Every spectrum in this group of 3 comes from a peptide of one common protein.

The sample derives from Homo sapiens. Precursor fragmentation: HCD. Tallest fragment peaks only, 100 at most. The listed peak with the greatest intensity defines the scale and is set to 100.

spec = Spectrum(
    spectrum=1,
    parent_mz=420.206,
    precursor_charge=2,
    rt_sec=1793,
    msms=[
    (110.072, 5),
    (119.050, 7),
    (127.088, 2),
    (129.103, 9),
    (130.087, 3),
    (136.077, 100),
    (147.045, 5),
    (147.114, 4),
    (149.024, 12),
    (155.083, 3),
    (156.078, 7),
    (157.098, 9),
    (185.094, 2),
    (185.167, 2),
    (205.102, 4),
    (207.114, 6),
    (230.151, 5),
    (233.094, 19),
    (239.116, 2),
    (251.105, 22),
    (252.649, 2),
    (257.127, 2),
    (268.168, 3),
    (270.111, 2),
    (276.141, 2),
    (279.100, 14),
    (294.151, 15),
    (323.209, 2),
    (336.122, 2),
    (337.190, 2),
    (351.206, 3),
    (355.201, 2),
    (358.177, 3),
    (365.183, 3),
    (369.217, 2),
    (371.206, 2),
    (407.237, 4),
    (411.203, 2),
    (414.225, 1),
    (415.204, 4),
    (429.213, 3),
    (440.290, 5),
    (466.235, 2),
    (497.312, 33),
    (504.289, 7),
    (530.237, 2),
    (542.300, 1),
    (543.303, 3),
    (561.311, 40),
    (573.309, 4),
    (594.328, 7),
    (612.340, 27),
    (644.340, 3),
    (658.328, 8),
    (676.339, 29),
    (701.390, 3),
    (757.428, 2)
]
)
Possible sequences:
  YDGPLM[Oxidation]K (99%)
Fragment matches:
imm(Y) 136.08
y5 561.31
y5-CH4SO 497.31
y6 676.34
y6-CH4SO 612.34
a2 251.11
y2 294.15
b2 279.10
y1-H2O 129.10
y6-H2O 658.33
y4 504.29
y4-CH4SO 440.29
y2-CH4SO 230.15
int GPLM[Oxidation] 415.20
y1 147.11
y3 407.24
int GP 155.08
y1-NH3 130.09
int GPL 268.17
int DGP 270.11
precursor-H2O++ 411.20
int GP-CO 127.09
y2-H2O 276.14
b3 336.12
y4++ 252.65

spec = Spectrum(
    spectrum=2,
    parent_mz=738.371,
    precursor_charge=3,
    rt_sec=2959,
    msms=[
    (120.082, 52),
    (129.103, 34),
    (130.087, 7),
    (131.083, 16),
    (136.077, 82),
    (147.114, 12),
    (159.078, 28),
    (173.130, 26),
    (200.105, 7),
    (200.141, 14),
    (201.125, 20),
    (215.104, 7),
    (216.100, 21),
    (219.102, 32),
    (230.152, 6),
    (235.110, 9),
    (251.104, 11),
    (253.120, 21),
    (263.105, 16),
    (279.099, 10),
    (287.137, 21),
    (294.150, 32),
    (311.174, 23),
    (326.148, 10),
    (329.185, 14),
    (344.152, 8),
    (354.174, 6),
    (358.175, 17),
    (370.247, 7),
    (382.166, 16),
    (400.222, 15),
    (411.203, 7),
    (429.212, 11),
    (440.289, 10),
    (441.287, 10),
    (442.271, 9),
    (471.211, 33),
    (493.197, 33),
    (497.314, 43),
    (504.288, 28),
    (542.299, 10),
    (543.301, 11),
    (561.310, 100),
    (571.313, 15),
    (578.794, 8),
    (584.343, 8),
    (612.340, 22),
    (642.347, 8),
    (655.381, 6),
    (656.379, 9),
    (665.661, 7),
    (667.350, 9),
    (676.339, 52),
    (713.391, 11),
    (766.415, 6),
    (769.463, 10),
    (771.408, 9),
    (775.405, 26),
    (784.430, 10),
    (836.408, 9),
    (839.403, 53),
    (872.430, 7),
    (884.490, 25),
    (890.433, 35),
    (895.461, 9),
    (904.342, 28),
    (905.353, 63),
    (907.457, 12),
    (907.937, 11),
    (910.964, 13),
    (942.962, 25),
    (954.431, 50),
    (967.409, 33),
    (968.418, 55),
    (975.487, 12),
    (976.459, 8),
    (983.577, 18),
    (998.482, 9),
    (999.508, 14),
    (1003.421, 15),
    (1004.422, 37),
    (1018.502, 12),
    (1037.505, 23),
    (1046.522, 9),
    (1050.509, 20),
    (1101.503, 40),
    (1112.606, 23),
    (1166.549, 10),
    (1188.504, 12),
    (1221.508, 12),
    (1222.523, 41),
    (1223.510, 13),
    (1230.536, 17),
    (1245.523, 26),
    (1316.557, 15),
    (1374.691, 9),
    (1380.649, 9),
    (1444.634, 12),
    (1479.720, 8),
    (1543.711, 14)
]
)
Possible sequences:
  ISQAAAKVDVEFDYDGPLM[Oxidation]K (99%)
Fragment matches:
y5 561.31
imm(Y) 136.08
y7 839.40
y6 676.34
imm(F) 120.08
y8 954.43
y5-CH4SO 497.31
y9 1101.50
y8-CH4SO 890.43
y1-H2O 129.10
y2 294.15
y4 504.29
y7-CH4SO 775.41
a2 173.13
b9 884.49
y17++ 942.96
b3-H2O 311.17
b11 1112.61
y9-CH4SO 1037.51
y6-CH4SO 612.34
int SQA 287.14
int SQ 216.10
y19++ 1050.51
b2 201.13
y10 1230.54
int SQAA 358.18
int FD 263.11
b4 400.22
y13 1543.71
b3 329.19
int AK 200.14
y17-CH4SO++ 910.96
y12 1444.63
y1 147.11
int DY-CO 251.10
b6 542.30
y10-CH4SO 1166.55
int DY 279.10
y4-CH4SO 440.29
b8 769.46
y12-CH4SO 1380.65
int KVDV 442.27
y14++ 836.41
y18-NH3++ 998.48
b13 1374.69
int FD-CO 235.11
y13-CH4SO 1479.72
y7-H2O++ 411.20
y1-NH3 130.09
int AAKV 370.25
int VD 215.10
int QA 200.11
y2-CH4SO 230.15

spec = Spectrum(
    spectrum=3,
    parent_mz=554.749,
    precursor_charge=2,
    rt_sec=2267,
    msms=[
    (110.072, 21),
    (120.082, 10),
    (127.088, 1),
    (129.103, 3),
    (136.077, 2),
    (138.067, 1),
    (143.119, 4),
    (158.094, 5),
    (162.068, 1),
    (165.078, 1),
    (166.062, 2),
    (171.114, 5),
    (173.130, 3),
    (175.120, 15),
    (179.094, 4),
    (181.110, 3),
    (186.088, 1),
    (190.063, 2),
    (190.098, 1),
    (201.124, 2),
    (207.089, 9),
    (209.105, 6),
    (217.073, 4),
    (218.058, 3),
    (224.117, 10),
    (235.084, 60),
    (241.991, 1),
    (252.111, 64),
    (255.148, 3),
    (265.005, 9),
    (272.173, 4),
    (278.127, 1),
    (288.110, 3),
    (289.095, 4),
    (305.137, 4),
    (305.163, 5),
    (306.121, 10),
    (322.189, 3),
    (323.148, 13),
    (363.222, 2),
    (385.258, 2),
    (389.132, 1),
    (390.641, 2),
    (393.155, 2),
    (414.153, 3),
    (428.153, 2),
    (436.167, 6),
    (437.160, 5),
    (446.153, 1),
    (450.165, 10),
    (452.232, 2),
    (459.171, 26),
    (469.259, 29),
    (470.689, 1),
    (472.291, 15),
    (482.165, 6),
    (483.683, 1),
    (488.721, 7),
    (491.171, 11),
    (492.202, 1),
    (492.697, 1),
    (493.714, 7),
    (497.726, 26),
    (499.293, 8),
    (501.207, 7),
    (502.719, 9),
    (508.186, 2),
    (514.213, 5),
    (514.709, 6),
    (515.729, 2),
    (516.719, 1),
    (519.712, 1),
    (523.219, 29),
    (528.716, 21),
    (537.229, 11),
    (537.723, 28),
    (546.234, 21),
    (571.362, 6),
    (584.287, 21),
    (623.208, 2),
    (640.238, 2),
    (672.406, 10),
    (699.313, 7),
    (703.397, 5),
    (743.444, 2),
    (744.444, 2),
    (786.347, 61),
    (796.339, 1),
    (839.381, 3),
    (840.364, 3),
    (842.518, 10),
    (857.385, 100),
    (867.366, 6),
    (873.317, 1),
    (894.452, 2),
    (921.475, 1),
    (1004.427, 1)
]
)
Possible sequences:
  NHASDDFFR (99%)
Fragment matches:
y7 857.39
b2 252.11
y6 786.35
b2-NH3 235.08
y3 469.26
y8++ 497.73
precursor-NH3++ 546.23
y4 584.29
imm(H) 110.07
y1 175.12
b3 323.15
b3-NH3 306.12
a2 224.12
imm(F) 120.08
y5 699.31
y8-H2O++ 488.72
int HA 209.11
y2-NH3 305.16
y1-NH3 158.09
b3-H2O 305.14
y7-NH3 840.36
int HA-CO 181.11
y7-H2O 839.38
y2 322.19
b4-NH3 393.16
b6 640.24
y3-NH3 452.23
b6-NH3 623.21
b5-NH3 508.19
int ASDD 389.13

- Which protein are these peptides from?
  4-aminobutyrate aminotransferase, mitochondrial (ABAT, P80404).

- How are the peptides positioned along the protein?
  ISQAAAKVDVEFDYDGPLMK (28-47), YDGPLMK (41-47), NHASDDFFR (302-310).

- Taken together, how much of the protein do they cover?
  29 of its 500 residues (6%).